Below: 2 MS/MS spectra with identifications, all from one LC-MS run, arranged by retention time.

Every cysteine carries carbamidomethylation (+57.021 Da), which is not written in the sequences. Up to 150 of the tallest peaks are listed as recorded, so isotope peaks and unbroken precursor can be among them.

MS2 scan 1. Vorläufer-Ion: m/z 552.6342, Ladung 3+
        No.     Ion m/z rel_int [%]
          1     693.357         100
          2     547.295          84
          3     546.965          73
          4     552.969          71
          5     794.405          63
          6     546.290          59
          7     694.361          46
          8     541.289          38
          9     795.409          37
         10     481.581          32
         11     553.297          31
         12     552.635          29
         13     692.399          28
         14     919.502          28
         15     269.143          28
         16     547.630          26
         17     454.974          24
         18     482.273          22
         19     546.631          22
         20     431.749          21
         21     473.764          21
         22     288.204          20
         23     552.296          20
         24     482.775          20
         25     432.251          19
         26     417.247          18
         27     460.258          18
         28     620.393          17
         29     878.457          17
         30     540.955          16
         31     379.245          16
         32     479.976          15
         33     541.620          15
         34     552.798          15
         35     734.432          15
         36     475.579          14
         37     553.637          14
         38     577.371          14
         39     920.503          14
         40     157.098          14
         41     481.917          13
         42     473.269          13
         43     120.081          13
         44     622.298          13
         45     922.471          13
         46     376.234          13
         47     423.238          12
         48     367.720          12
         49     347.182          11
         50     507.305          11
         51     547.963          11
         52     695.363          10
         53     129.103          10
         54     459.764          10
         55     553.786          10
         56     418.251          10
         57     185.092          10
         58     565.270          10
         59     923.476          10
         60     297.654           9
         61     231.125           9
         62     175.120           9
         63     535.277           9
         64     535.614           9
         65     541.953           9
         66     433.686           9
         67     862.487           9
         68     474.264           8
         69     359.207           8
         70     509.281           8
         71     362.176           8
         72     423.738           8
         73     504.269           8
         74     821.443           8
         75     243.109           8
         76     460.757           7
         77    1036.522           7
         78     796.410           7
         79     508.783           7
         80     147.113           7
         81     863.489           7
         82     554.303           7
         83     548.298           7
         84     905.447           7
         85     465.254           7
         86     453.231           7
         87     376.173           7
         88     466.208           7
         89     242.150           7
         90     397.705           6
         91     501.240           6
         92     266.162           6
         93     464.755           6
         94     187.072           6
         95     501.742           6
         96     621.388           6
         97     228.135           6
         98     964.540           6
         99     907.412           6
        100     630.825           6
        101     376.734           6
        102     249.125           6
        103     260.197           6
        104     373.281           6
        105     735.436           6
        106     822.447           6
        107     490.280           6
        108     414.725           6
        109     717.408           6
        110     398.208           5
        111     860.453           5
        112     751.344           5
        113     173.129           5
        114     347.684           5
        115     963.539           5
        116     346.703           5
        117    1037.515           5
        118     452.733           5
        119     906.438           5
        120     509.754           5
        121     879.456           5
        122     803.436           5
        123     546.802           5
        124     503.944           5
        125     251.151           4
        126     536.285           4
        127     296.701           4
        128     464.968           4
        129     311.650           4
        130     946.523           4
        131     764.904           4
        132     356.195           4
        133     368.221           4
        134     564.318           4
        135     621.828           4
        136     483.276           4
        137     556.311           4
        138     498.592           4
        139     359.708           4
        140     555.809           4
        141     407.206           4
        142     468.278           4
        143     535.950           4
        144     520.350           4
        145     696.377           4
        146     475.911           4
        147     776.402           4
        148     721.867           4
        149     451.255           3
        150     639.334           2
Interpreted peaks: 175.12: y1 +R | 288.20: y2 +L | 417.25: y3 +E | 546.29: y4 +E | 693.36: y5 +F | 347.18: y5²⁺ | 794.41: y6 +T | 397.71: y6²⁺ | 922.47: y7 +Q | 639.33: y10²⁺ +QIN | 266.16: b2 +KH | 379.25: b3 +L | 507.31: b4 +Q | 620.39: b5 +I | 734.43: b6 +N | 367.72: b6²⁺ | 862.49: b7 +Q | 431.75: b7²⁺ | 963.54: b8 +T | 482.27: b8²⁺ | 555.81: b9²⁺ +F | 776.40: y6-H2O | 905.45: y7-NH3 | 452.73: y7-H2O²⁺ | 509.75: y8-H2O²⁺ | 490.28: b4-NH3 | 717.41: b6-NH3 | 359.21: b6-NH3²⁺ | 423.24: b7-NH3²⁺ | 473.27: b8-H2O²⁺ | 473.76: b8-NH3²⁺ | 546.80: b9-H2O²⁺ | 547.30: b9-NH3²⁺ | 546.97: prec-NH3³⁺ | 552.64: prec³⁺ | 228.14: int IN | 242.15: int LQ | 243.11: int NQ | 249.13: int TF | 251.15: int HL | 356.20: int QIN | 120.08: imm(F) | 347.68: y5²⁺ iso1 | 359.71: b6-NH3²⁺ iso1 | 368.22: b6²⁺ iso1 | 398.21: y6²⁺ iso1 | 418.25: y3 iso1 | 423.74: b7-NH3²⁺ iso1 | 432.25: b7²⁺ iso1 | 474.26: b8-NH3²⁺ iso1 | 482.78: b8²⁺ iso1 | 483.28: b8²⁺ iso2 | 556.31: b9²⁺ iso1 | 694.36: y5 iso1 | 695.36: y5 iso2 | 735.44: b6 iso1 | 795.41: y6 iso1 | 796.41: y6 iso2 | 863.49: b7 iso1 | 923.48: y7 iso1 | 964.54: b8 iso1
Sequence: KHLQINQTFEELR
Match probability: 99%
Neutral mass: 1654.881 Da

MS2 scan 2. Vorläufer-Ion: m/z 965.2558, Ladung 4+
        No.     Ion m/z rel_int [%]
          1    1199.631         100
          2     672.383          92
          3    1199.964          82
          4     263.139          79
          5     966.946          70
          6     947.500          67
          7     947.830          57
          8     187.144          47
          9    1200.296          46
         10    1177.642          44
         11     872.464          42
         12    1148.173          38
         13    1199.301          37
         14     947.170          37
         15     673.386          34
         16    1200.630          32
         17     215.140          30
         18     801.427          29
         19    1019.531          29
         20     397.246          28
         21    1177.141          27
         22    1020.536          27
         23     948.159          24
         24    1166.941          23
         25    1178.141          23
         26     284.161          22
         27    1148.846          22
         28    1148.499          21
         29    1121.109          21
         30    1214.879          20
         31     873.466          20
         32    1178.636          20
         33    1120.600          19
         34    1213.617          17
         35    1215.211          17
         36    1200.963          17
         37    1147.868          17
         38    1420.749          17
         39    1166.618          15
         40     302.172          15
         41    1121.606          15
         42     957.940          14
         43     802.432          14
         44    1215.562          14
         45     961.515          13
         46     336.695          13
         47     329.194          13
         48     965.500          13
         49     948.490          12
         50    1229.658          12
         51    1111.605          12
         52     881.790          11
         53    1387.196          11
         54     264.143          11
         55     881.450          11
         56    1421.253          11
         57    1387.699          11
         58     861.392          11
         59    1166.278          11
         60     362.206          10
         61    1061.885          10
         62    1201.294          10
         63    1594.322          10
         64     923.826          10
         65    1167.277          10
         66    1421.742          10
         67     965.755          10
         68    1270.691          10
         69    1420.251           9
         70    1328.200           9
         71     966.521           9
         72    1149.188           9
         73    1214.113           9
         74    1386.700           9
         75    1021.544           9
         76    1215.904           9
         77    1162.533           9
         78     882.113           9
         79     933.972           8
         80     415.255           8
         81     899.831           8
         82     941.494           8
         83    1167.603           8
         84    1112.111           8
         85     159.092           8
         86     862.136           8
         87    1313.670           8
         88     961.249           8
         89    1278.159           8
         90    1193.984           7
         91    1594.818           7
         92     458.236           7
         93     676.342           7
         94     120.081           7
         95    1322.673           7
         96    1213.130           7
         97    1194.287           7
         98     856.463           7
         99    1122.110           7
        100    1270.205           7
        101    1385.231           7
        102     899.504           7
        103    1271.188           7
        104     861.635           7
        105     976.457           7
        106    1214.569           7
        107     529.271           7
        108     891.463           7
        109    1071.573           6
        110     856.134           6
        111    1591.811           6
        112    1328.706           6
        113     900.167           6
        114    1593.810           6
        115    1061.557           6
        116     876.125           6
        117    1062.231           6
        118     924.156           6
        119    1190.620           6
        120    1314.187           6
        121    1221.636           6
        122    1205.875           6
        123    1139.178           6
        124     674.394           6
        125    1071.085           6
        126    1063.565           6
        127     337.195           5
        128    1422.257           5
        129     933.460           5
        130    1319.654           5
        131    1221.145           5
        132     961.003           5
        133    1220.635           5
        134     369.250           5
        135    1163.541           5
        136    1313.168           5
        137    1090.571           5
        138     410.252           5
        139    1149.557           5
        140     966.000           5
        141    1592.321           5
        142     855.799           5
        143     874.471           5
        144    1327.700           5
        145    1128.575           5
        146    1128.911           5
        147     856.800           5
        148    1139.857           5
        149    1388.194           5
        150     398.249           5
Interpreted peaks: 263.14: y2 +PF | 362.21: y3 +V | 672.38: y6 +PGR | 336.70: y6²⁺ | 801.43: y7 +E | 872.46: y8 +A | 1019.53: y9 +F | 1090.57: y10 +A | 1319.65: y12 +DN | 1214.57: y22²⁺ | 215.14: b2 +TL | 302.17: b3 +S | 415.26: b4 +L | 1071.09: b21²⁺ | 1120.60: b22²⁺ +V | 1177.14: b23²⁺ +L | 1270.21: b24²⁺ +W | 1327.70: b25²⁺ +D | 1420.25: b27²⁺ +NA | 947.17: b27³⁺ | 1593.81: b30²⁺ +FAE | 1166.28: b33³⁺ +PGR | 1199.30: b34³⁺ +V | 284.16: b3-H2O | 397.25: b4-H2O | 1111.61: b22-H2O²⁺ | 187.14: a2 | 961.00: prec-NH3⁴⁺ | 410.25: int PGRV | 120.08: imm(F) | 159.09: imm(W) | 264.14: y2 iso1 | 337.20: y6²⁺ iso1 | 398.25: b4-H2O iso1 | 673.39: y6 iso1 | 674.39: y6 iso2 | 802.43: y7 iso1 | 873.47: y8 iso1 | 874.47: y8 iso2 | 947.50: b27³⁺ iso1 | 947.83: b27³⁺ iso2 | 948.16: b27³⁺ iso3 | 961.25: prec-NH3⁴⁺ iso1 | 1020.54: y9 iso1 | 1021.54: y9 iso2 | 1112.11: b22-H2O²⁺ iso1 | 1121.11: b22²⁺ iso1 | 1121.61: b22²⁺ iso2 | 1122.11: b22²⁺ iso3 | 1166.62: b33³⁺ iso1 | 1177.64: b23²⁺ iso1 | 1178.14: b23²⁺ iso2 | 1178.64: b23²⁺ iso3 | 1199.63: b34³⁺ iso1 | 1199.96: b34³⁺ iso2 | 1200.30: b34³⁺ iso3 | 1328.20: b25²⁺ iso1 | 1328.71: b25²⁺ iso2 | 1420.75: b27²⁺ iso1 | 1421.25: b27²⁺ iso2 | 1594.32: b30²⁺ iso1 | 1594.82: b30²⁺ iso2
Sequence: TLSLPVVVIVHGSQDHNATATVLWDNAFAEPGRVPF
Match probability: 90%
Protein's organism: Homo sapiens
Neutral mass: 3856.994 Da

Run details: In terms of species, the sample is from Homo sapiens. Fragmentation mode: HCD.